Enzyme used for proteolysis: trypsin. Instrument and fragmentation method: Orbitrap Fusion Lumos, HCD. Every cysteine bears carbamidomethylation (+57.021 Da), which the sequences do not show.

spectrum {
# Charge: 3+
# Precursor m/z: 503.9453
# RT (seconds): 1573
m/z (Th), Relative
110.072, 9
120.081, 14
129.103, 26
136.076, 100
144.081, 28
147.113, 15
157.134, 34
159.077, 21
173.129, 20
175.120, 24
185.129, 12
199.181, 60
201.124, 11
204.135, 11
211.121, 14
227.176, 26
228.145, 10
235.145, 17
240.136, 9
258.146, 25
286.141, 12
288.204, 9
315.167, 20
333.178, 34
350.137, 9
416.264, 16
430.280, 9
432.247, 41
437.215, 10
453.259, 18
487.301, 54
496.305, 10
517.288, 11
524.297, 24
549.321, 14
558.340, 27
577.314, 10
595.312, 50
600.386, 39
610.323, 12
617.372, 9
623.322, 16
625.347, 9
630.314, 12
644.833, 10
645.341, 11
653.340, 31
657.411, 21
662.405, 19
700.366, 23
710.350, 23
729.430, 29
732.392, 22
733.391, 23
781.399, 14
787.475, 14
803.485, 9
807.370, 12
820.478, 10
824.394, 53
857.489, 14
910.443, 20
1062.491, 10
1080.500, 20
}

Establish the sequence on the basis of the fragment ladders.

The precursor sits at m/z 503.9453 with charge 3+, so the neutral mass is 1508.814 Da.

y series | from C-terminus | start H2O + H+ (19.018):
y1 175.120: +156.102 = R
y2 288.204: +113.084 = L/I
y3 416.264: +128.060 = Q
y4 487.301: +71.037 = A
y5 600.386: +113.085 = L/I
y6 729.430: +129.044 = E
y7 857.489: +128.059 = Q
Step from the last y ion to MH+: 652.33 = a stretch that the mass alone does not identify

b fragments, read from the N-terminus, starting with one proton (1.007):
b2 228.145: +227.138 = possibly A + R, or L/I + N, or Q + V
b4 453.259: +225.114 = possibly P + Q
b5 524.297: +71.038 = A
b6 653.340: +129.043 = E
b7 781.399: +128.059 = Q
b8 910.443: +129.044 = E

Combined: <227.138><225.114>AEQELAQLR. These steps give only the mass of each gap. Any L could be I.

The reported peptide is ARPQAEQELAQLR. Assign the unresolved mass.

Gap 227.138 -> AR (227.138)
Gap 225.114 -> PQ (225.111)
Peptide mass: 1508.806 Da (calculated).

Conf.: 0.99
Peaks accounted for: 487.30 y4, 600.39 y5, 653.34 b6, 729.43 y6, 524.30 b5, 175.12 y1, 910.44 b8, 453.26 b4, 416.26 y3, 781.40 b7, 211.12 b2-NH3, 857.49 y7, 496.31 a5, 228.15 b2, 625.35 a6, 288.20 y2